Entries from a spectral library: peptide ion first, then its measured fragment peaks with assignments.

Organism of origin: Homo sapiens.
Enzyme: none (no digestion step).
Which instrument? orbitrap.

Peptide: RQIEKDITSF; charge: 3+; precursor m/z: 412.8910
86.096, 0.465 imm L/I
104.053, 0.011
107.049, 0.014
110.072, 0.337
112.087, 0.010 imm R-NH3
120.081, 1.000 imm F
129.102, 0.061
131.049, 0.013
136.076, 0.056
136.087, 0.044
140.143, 0.021
153.102, 0.014
157.108, 0.017
161.091, 0.018 internal TS-CO
167.092, 0.334
167.118, 0.026
171.076, 0.040 internal TS-H2O
171.112, 0.013
180.077, 0.061
185.631, 0.013
189.086, 0.014 internal TS
189.102, 0.027
201.123, 0.089 internal DI-CO
203.103, 0.036
205.101, 0.021
206.095, 0.012
207.112, 0.056
208.072, 0.116
215.138, 0.014 internal IT
219.079, 0.039
219.681, 0.017
226.119, 0.011
229.116, 0.015 internal DI
235.109, 0.022 y2-H2O
237.124, 0.011
247.075, 0.014
253.118, 0.145 y2
263.114, 0.033
285.168, 0.088 b2
285.841, 0.011
298.133, 0.019
311.119, 0.041
318.145, 0.012
319.685, 0.058 b5-NH3²⁺
331.164, 0.745
334.197, 0.019
339.112, 0.062
348.195, 0.102
348.712, 0.022
354.716, 0.013
361.220, 0.014
363.716, 0.175
369.731, 0.015
370.256, 0.072 a3
371.715, 0.010
375.735, 0.050
376.227, 0.018
389.734, 0.020
390.739, 0.228
394.984, 0.019
398.247, 0.238 b3
400.880, 0.012
404.243, 0.054
404.737, 0.097
420.219, 0.019 y7²⁺
428.255, 0.085
429.228, 0.048
436.238, 0.017
442.254, 0.035 b7²⁺
461.744, 0.036
471.772, 0.045
483.772, 0.024 b8-H2O²⁺
499.297, 0.043 a4
510.266, 0.011 b4-NH3
518.288, 0.022
527.292, 0.224 b4
544.317, 0.084
638.351, 0.012 b5-NH3
641.338, 0.015
655.392, 0.047 b5
667.389, 0.014
695.385, 0.018
710.369, 0.015 y6
724.411, 0.016
726.427, 0.048
752.410, 0.151 b6-H2O
754.423, 0.054
756.427, 0.014
770.412, 0.416 b6
787.437, 0.027
812.427, 0.033
839.452, 0.063
853.452, 0.152
857.452, 0.057
871.469, 0.018
923.477, 0.017
940.481, 0.022
956.553, 0.040
Probability correct: 99%

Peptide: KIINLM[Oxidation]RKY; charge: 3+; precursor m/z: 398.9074
84.044, 0.016
84.082, 1.000 imm K-NH3
85.066, 0.026
86.097, 0.517 imm L/I
87.056, 0.018 imm N
91.055, 0.010
101.108, 0.016 a1
102.092, 0.014
110.072, 0.057
119.050, 0.015
120.081, 0.026
129.103, 0.266
136.076, 0.247 imm Y
165.055, 0.052
182.082, 0.053 y1
197.165, 0.123
199.181, 0.148
200.140, 0.016
223.168, 0.011
225.160, 0.037 b2-NH3
226.131, 0.013
227.176, 0.041
228.134, 0.037
292.108, 0.019
341.221, 0.027 internal IIN
370.284, 0.068
371.900, 0.018
452.288, 0.049 b4-NH3
466.279, 0.039 y3
501.807, 0.030 y8-CH4SO²⁺
533.810, 0.034 y8²⁺
549.315, 0.064 y4-CH4SO
613.318, 0.029 y4
654.271, 0.017
662.401, 0.048 y5-CH4SO
726.394, 0.045 y5
759.414, 0.020
776.442, 0.163 y6-CH4SO
823.410, 0.011 y6-NH3
840.440, 0.134 y6
889.538, 0.089
953.525, 0.069 y7
1194.716, 0.135
Probability correct: 99%

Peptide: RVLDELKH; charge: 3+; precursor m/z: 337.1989
70.029, 0.031
70.066, 0.095
72.082, 0.070 imm V
74.061, 0.060
84.045, 0.078 imm E-H2O
84.082, 0.109 imm K-NH3
86.097, 1.000 imm L/I
88.040, 0.391 imm D
101.024, 0.022
102.056, 0.146 imm E
104.053, 0.034
110.072, 0.247 imm H
111.056, 0.031
112.087, 0.046 imm R-NH3
114.595, 0.013
120.012, 0.020
124.040, 0.013
129.066, 0.037
129.103, 0.261
132.102, 0.044
136.039, 0.023
136.076, 0.171
139.050, 0.038
141.103, 0.013
153.066, 0.016
154.050, 0.028
156.077, 0.446 y1
157.108, 0.040
159.076, 0.068
164.035, 0.011
169.134, 0.029
171.077, 0.083
176.038, 0.013
178.000, 0.011
181.061, 0.036
182.046, 0.147
197.129, 0.052
199.072, 0.048
199.132, 0.027 y3²⁺
211.156, 0.012
219.298, 0.017
225.099, 0.041
228.183, 0.150 a2
231.125, 0.017
235.109, 0.030
239.148, 0.011 b2-NH3
242.187, 0.031 internal LK
245.077, 0.025 internal DE
246.043, 0.028
249.125, 0.010
256.177, 0.310 b2
260.154, 0.040
263.070, 0.014
265.807, 0.015
266.146, 0.017
277.488, 0.025
284.172, 0.072 y2
303.838, 0.015
319.152, 0.011
341.266, 0.064 a3
358.213, 0.021
369.261, 0.167 b3
371.227, 0.012 internal ELK
373.741, 0.029
378.732, 0.016
386.286, 0.025
397.255, 0.041 y3
412.305, 0.027
467.262, 0.017 b4-NH3
484.289, 0.324 b4
502.273, 0.011
508.291, 0.130 y4-H2O
526.297, 0.018 y4
585.333, 0.013 a5
589.816, 0.011
605.305, 0.015
613.332, 0.094 b5
615.359, 0.062
621.383, 0.060
632.385, 0.329
641.324, 0.026 y5
642.367, 0.075
745.468, 0.191
755.449, 0.099
828.506, 0.055
883.513, 0.091
943.541, 0.020
1007.528, 0.115
1009.577, 0.132 precursor
Probability correct: 99%

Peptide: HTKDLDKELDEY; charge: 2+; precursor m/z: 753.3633
110.069, 1.000 imm H
120.081, 0.028
126.055, 0.016
129.103, 0.225
132.708, 0.016
136.076, 0.112 imm Y
138.056, 0.030
138.066, 0.020
146.043, 0.019
165.055, 0.023
166.098, 0.071
182.082, 0.100 y1
189.412, 0.014
193.108, 0.022
194.094, 0.028
201.125, 0.023 internal DL-CO
204.087, 0.026
211.119, 0.063 a2
215.138, 0.016
217.082, 0.068 internal DE-CO
218.859, 0.071
221.104, 0.039 b2-H2O
226.118, 0.018
229.118, 0.063 internal DL
230.152, 0.020 internal TK
239.114, 0.562 b2
245.077, 0.187 internal DE
247.108, 0.036
272.173, 0.015
293.115, 0.204 y2-H2O
311.125, 0.025 y2
340.151, 0.020 internal ELD-H2O
349.199, 0.057 b3-H2O
358.162, 0.036 internal ELD
367.208, 0.017 b3
382.506, 0.016
389.169, 0.103
392.468, 0.018
435.235, 0.363
464.221, 0.020 b4-H2O
472.242, 0.021 internal KDLD
475.240, 0.044 b8-H2O²⁺
482.237, 0.026 b4
536.995, 0.020
539.233, 0.018 y4
589.297, 0.046 b10-H2O²⁺
595.318, 0.049 b5
598.307, 0.044 b10²⁺
601.286, 0.021
630.786, 0.020
653.820, 0.048 b11-H2O²⁺
662.822, 0.102 b11²⁺
668.283, 0.020 y5
692.338, 0.028 b6-H2O
710.348, 0.154 b6
714.375, 0.037
744.354, 0.081 precursor-H2O²⁺
744.867, 0.068
745.396, 0.037
796.368, 0.097 y6
801.223, 0.020
838.448, 0.045 b7
911.411, 0.028 y7
949.476, 0.121 b8-H2O
957.486, 0.049
967.485, 0.098 b8
1024.491, 0.044 y8
1058.548, 0.037
1072.479, 0.389
1080.570, 0.135 b9
1086.536, 0.033
1093.556, 0.024
1139.522, 0.032 y9
1195.594, 0.042 b10
1267.613, 0.310 y10
1368.630, 0.039 y11
1509.562, 0.023
Probability correct: 99%

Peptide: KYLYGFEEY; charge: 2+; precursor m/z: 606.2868
84.044, 0.202 imm E-H2O
84.082, 0.454 imm K-NH3
86.097, 0.230 imm L/I
101.108, 0.027 a1
102.056, 0.378 imm E
104.053, 0.119
110.072, 0.039
118.408, 0.018
119.050, 0.047
120.081, 0.332 imm F
123.045, 0.029
129.102, 0.180
136.076, 0.890 imm Y
146.760, 0.022
147.044, 0.033
165.055, 0.528
177.103, 0.051 internal GF-CO
182.082, 1.000 y1
187.145, 0.041
197.165, 0.041
205.097, 0.085 internal GF
215.141, 0.021
217.980, 0.045
218.005, 0.062
241.082, 0.083 internal EE-H2O
247.107, 0.204
247.144, 0.089
249.124, 0.026 internal FE-CO
249.160, 0.026 internal YL-CO
253.118, 0.076
259.093, 0.115 internal EE
277.119, 0.039 internal FE
277.154, 0.037 internal YL
293.114, 0.484 y2-H2O
310.139, 0.103
328.150, 0.039
330.167, 0.057
334.140, 0.036 internal GFE
338.181, 0.039
368.161, 0.058 internal YGF
377.259, 0.036 a3
387.237, 0.057 b3-H2O
395.199, 0.025
395.764, 0.026
405.249, 0.074 b3
422.157, 0.025 y3-H2O
443.827, 0.025
475.242, 0.287
568.315, 0.085 b4
590.269, 0.081
625.334, 0.063 b5
744.413, 0.039
753.338, 0.105
772.402, 0.216 b6
901.442, 0.162 b7
1030.493, 0.072 b8
1211.541, 0.171
Probability correct: 99%

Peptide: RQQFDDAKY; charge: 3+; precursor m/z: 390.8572
84.045, 0.398 imm Q-NH3
84.081, 0.231 imm K-NH3
86.097, 0.158
88.040, 0.139 imm D
91.055, 0.014
101.072, 0.096 imm Q
101.108, 0.011 imm K
110.072, 0.095
112.087, 0.056 imm R-NH3
119.050, 0.018
120.081, 1.000 imm F
126.055, 0.011
129.066, 0.027
129.103, 0.858
132.102, 0.036
136.076, 0.293 imm Y
147.113, 0.013
157.109, 0.037
165.055, 0.053
171.077, 0.014
173.128, 0.015
182.081, 0.053 y1
185.056, 0.013
200.140, 0.144 internal AK
201.123, 0.036
207.116, 0.028 b3²⁺
220.459, 0.020
231.061, 0.049 internal DD
231.113, 0.134
240.145, 0.024
249.627, 0.059
257.172, 0.035 a2
258.140, 0.033
259.108, 0.024
263.103, 0.047 internal FD
267.155, 0.012 b2-H2O
268.141, 0.106 b2-NH3
280.128, 0.014
283.107, 0.011
285.168, 0.330 b2
293.150, 0.027 y2-NH3
297.156, 0.019
302.098, 0.015 internal DDA
302.194, 0.201
310.177, 0.153 y2
313.114, 0.047
319.143, 0.018
347.261, 0.023
361.160, 0.042
378.131, 0.023 internal FDD
379.177, 0.016
381.214, 0.097 y3
385.231, 0.186 a3
387.643, 0.011
394.173, 0.015
396.201, 0.076 b3-NH3
411.638, 0.011
412.185, 0.012
413.226, 0.532 b3
420.141, 0.013
496.241, 0.095 y4
498.248, 0.013
515.270, 0.027
520.328, 0.013
526.240, 0.013
528.836, 0.015
532.299, 0.036 a4
543.263, 0.035 b4-NH3
560.292, 0.016 b4
593.257, 0.021 y5-H2O
611.268, 0.121 y5
729.250, 0.026
758.348, 0.011
1169.742, 0.078
1170.553, 0.188 precursor
Probability correct: 99%